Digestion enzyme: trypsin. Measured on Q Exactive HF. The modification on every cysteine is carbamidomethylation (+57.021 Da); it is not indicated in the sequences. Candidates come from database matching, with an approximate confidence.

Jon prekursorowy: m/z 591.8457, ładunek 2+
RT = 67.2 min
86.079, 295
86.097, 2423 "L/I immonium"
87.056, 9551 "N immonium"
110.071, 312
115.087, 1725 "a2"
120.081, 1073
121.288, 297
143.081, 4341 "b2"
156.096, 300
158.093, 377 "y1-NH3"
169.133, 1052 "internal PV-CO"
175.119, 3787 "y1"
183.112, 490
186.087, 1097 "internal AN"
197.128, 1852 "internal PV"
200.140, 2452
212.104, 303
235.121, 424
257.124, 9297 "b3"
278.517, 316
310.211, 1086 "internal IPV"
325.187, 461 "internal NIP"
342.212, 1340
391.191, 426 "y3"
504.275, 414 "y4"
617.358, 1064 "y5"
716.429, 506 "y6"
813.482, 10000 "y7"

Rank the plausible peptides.
AANIPVILTDR
Confidence in the match: 0.99
Other candidates: none